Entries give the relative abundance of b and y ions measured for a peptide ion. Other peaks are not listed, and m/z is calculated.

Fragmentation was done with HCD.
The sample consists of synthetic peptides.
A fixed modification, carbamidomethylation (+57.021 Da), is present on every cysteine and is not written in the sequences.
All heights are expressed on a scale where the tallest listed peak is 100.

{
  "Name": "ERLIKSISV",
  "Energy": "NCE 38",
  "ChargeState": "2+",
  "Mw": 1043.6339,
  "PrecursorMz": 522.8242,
  "peaks": [[118.0863, 29, "y1"], [205.1183, 100, "y2"], [286.1510, 23, "b2"], [318.2024, 2, "y3"], [320.7107, 3, "b5++"], [364.2267, 50, "b6++"], [399.2350, 28, "b3"], [420.7687, 15, "b7++"], [458.3029, 5, "y8++"], [464.2847, 12, "b8++"], [512.3191, 69, "b4"], [533.3293, 5, "y5"], [640.4141, 85, "b5"], [727.4461, 52, "b6"], [840.5302, 14, "b7"], [927.5622, 3, "b8"]]
}

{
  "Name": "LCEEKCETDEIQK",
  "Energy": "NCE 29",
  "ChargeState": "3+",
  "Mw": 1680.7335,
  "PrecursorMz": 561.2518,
  "peaks": [[147.1128, 11, "y1"], [274.1220, 17, "b2"], [275.1714, 9, "y2"], [388.2554, 6, "y3"], [403.1646, 3, "b3"], [511.7266, 3, "y8++"], [517.2980, 9, "y4"], [532.2072, 2, "b4"], [575.7740, 12, "y9++"], [583.2286, 3, "b9++"], [632.3250, 12, "y5"], [640.2953, 13, "y10++"], [647.7499, 4, "b10++"], [704.8167, 35, "y11++"], [733.3727, 16, "y6"], [784.8320, 100, "y12++"], [820.3328, 1, "b6"], [862.4153, 8, "y7"], [949.3754, 1, "b7"], [1022.4459, 16, "y8"], [1150.5409, 4, "y9"], [1294.4926, 6, "b10"]]
}

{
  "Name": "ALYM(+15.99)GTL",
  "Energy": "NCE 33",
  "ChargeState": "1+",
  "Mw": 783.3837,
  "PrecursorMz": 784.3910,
  "peaks": [[185.1284, 30, "b2"], [233.1496, 9, "y2"], [348.1918, 100, "b3"], [437.2065, 27, "y4"], [495.2272, 22, "b4"], [552.2487, 7, "b5"], [600.2698, 24, "y5"], [653.2963, 6, "b6"]]
}

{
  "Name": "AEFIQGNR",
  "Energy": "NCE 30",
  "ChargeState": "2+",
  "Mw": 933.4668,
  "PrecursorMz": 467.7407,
  "peaks": [[175.1190, 15, "y1"], [201.0870, 64, "b2"], [237.6246, 2, "y4++"], [289.1619, 2, "y2"], [294.1666, 3, "y5++"], [346.1833, 44, "y3"], [348.1554, 25, "b3"], [367.7008, 3, "y6++"], [474.2419, 100, "y4"], [587.3260, 59, "y5"], [734.3944, 79, "y6"], [863.4370, 4, "y7"]]
}

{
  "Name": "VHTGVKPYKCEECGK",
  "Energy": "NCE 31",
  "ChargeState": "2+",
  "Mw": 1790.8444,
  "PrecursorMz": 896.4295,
  "peaks": [[204.1343, 9, "y2"], [237.1346, 61, "b2"], [338.1823, 20, "b3"], [364.1649, 31, "y3"], [395.2037, 13, "b4"], [493.2075, 9, "y4"], [494.2722, 39, "b5"], [622.2501, 6, "y5"], [622.3671, 19, "b6"], [649.7970, 6, "y10++"], [778.3658, 59, "y13++"], [782.2808, 14, "y6"], [794.8660, 13, "b13++"], [823.3767, 14, "b14++"], [846.8953, 34, "y14++"], [882.4832, 5, "b8"], [910.3757, 13, "y7"], [1010.5782, 5, "b9"], [1073.4391, 6, "y8"], [1170.4918, 100, "y9"], [1298.5868, 27, "y10"], [1428.6940, 8, "b12"], [1454.6766, 20, "y12"], [1555.7244, 31, "y13"]]
}

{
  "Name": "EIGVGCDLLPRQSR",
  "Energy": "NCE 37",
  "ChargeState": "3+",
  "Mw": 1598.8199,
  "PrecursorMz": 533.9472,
  "peaks": [[175.1190, 6, "y1"], [243.1339, 4, "b2"], [322.1854, 6, "y5++"], [378.7274, 4, "y6++"], [390.2096, 2, "y3"], [435.2694, 34, "y7++"], [492.7829, 8, "y8++"], [572.7982, 12, "y9++"], [601.3090, 100, "y10++"], [643.3634, 5, "y5"], [650.8431, 7, "y11++"], [679.3539, 69, "y12++"], [1201.6106, 1, "y10"]]
}

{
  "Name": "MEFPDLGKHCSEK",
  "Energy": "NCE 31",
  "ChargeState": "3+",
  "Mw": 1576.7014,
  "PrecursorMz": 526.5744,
  "peaks": [[147.1128, 7, "y1"], [261.0904, 43, "b2"], [276.1554, 2, "y2"], [330.6421, 2, "y5++"], [363.1874, 3, "y3"], [408.1588, 4, "b3"], [423.2003, 2, "y7++"], [479.7424, 19, "y8++"], [523.2181, 7, "y4"], [528.2526, 2, "b9++"], [537.2559, 10, "y9++"], [585.7822, 100, "y10++"], [659.3165, 67, "y11++"], [723.8377, 18, "y12++"], [788.3719, 2, "y6"], [845.3934, 10, "y7"], [958.4775, 5, "y8"], [1073.5044, 6, "y9"], [1170.5571, 5, "y10"]]
}

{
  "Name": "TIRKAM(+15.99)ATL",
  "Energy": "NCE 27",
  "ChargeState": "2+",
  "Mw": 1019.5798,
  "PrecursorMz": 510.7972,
  "peaks": [[215.1390, 19, "b2"], [233.1496, 31, "y2"], [359.2074, 6, "b6++"], [371.2401, 12, "b3"], [394.7260, 38, "b7++"], [445.2498, 100, "b8++"], [499.3351, 12, "b4"], [570.3722, 12, "b5"], [717.4076, 25, "b6"], [788.4447, 25, "b7"], [806.4553, 19, "y7"]]
}

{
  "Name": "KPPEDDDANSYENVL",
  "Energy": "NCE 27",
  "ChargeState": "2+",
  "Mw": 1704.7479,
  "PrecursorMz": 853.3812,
  "peaks": [[132.1019, 2, "y1"], [226.1550, 11, "b2"], [231.1703, 19, "y2"], [345.2133, 5, "y3"], [452.2504, 6, "b4"], [474.2558, 3, "y4"], [491.7093, 3, "b9++"], [535.2253, 15, "b10++"], [567.2773, 7, "b5"], [616.7570, 8, "b11++"], [681.2782, 32, "b12++"], [682.3043, 7, "b6"], [738.2997, 48, "b13++"], [787.8339, 100, "b14++"], [797.3312, 10, "b7"], [868.3683, 16, "b8"], [982.4113, 33, "b9"], [1069.4432, 51, "b10"], [1232.5066, 47, "b11"], [1361.5492, 53, "b12"], [1475.5922, 43, "b13"], [1574.6605, 2, "b14"]]
}

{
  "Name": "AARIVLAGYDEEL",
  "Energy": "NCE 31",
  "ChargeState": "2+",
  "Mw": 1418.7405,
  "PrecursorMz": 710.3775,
  "peaks": [[132.1019, 30, "y1"], [143.0815, 1, "b2"], [261.1445, 26, "y2"], [299.1826, 13, "b3"], [348.2318, 2, "b7++"], [376.7425, 6, "b8++"], [390.1871, 4, "y3"], [412.2667, 11, "b4"], [458.2742, 7, "b9++"], [505.2140, 4, "y4"], [511.3351, 59, "b5"], [515.7877, 22, "b10++"], [580.3090, 12, "b11++"], [624.4191, 78, "b6"], [644.8303, 1, "b12++"], [668.2773, 1, "y5"], [695.4563, 100, "b7"], [725.2988, 2, "y6"], [752.4777, 57, "b8"], [796.3359, 4, "y7"], [909.4200, 3, "y8"], [915.5411, 66, "b9"], [1030.5680, 84, "b10"], [1159.6106, 71, "b11"], [1288.6532, 23, "b12"]]
}

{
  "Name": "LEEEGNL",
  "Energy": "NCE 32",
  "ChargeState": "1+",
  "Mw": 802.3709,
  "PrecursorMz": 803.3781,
  "peaks": [[132.1019, 2, "y1"], [243.1339, 100, "b2"], [246.1448, 12, "y2"], [303.1663, 6, "y3"], [372.1765, 51, "b3"], [432.2089, 8, "y4"], [501.2191, 15, "b4"], [558.2406, 9, "b5"], [561.2515, 4, "y5"], [672.2835, 8, "b6"], [690.2941, 3, "y6"]]
}

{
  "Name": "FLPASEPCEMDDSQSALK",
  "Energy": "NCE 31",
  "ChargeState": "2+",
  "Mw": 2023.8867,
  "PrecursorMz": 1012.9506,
  "peaks": [[147.1128, 9, "y1"], [260.1969, 8, "y2"], [261.1598, 16, "b2"], [331.2340, 6, "y3"], [358.2125, 4, "b3"], [418.2660, 11, "y4"], [429.2496, 3, "b4"], [546.3246, 5, "y5"], [633.3566, 24, "y6"], [642.2657, 4, "y11++"], [645.3243, 4, "b6"], [690.7921, 40, "y12++"], [748.3835, 17, "y7"], [863.4105, 16, "y8"], [882.8744, 49, "y16++"], [994.4510, 17, "y9"], [1123.4935, 12, "y10"], [1283.5242, 8, "y11"], [1380.5770, 100, "y12"], [1509.6196, 7, "y13"], [1596.6516, 8, "y14"], [1667.6887, 2, "y15"], [1764.7415, 3, "y16"], [1765.7043, 4, "b16"]]
}

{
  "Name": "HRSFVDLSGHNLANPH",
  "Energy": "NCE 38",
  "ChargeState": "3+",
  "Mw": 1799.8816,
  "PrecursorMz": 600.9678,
  "peaks": [[156.0768, 100, "y1"], [191.1033, 1, "b3++"], [253.1295, 91, "y2"], [264.6375, 3, "b4++"], [294.1673, 12, "b2"], [314.1717, 5, "b5++"], [367.1725, 5, "y3"], [371.6852, 53, "b6++"], [381.1993, 3, "b3"], [401.7014, 11, "y7++"], [428.2272, 6, "b7++"], [430.2121, 4, "y8++"], [438.2096, 13, "y4"], [471.7432, 3, "b8++"], [473.7281, 4, "y9++"], [528.2678, 8, "b4"], [530.2701, 3, "y10++"], [551.2936, 9, "y5"], [568.7834, 29, "b10++"], [625.8049, 80, "b11++"], [627.3362, 10, "b5"], [665.3365, 15, "y6"], [682.3469, 26, "b12++"], [717.8655, 17, "b13++"], [742.3631, 77, "b6"], [754.3680, 2, "y14++"], [774.8870, 15, "b14++"], [802.3954, 2, "y7"], [855.4471, 12, "b7"], [859.4169, 2, "y8"], [942.4792, 8, "b8"], [946.4490, 3, "y9"], [999.5007, 43, "b9"], [1136.5596, 3, "b10"]]
}

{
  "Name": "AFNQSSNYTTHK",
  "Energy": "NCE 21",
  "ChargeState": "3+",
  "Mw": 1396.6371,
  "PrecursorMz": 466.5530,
  "peaks": [[147.1128, 2, "y1"], [219.1128, 20, "b2"], [333.1557, 1, "b3"], [385.2194, 2, "y3"], [425.7063, 2, "y7++"], [461.2143, 11, "b4"], [469.2223, 12, "y8++"], [486.2671, 6, "y4"], [533.2516, 10, "y9++"], [590.2731, 100, "y10++"], [649.3304, 4, "y5"], [663.8073, 14, "y11++"], [749.3213, 1, "b7"], [763.3734, 1, "y6"], [850.4053, 2, "y7"], [937.4374, 10, "y8"]]
}